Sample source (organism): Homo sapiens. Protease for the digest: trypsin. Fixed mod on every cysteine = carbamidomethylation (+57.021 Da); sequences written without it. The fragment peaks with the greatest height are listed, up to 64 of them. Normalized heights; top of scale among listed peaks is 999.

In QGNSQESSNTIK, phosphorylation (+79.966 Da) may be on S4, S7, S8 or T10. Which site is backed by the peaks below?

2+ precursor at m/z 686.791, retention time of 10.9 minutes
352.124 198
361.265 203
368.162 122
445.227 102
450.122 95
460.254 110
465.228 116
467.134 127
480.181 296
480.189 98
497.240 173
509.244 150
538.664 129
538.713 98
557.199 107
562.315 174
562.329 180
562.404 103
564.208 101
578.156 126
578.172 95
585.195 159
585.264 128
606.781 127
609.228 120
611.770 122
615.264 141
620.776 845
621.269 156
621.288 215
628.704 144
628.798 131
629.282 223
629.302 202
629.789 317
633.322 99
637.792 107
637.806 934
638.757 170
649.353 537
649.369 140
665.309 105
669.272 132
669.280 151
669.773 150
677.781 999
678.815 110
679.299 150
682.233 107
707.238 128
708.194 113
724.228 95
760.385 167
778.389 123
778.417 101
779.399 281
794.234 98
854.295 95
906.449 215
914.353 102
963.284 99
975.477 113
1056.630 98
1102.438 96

Putting the modification on S4 matches b4 at 467.134, y6 at 649.353 and y8 at 906.449; putting it on S7 does not. A modification at S4 accounts for y5 at 562.315, y6 at 649.353 and y8 at 906.449, whereas one at S8 does not. A modification at S4 accounts for y5 at 562.315, y6 at 649.353 and y8 at 906.449, whereas one at T10 does not. The modification lies on S4, hence QGNS(ph)QESSNTIK.

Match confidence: secure, 99%
Peak assignments:
mz,ion
467.134,b4
562.315,y5
578.156,b5-NH3
637.806,precursor-H3PO4^2+
649.353,y6
677.781,precursor-H2O^2+
724.228,b6
760.385,y7-H2O
778.389,y7
794.234,b7-NH3
906.449,y8
914.353,b9-H3PO4
975.477,y9-H3PO4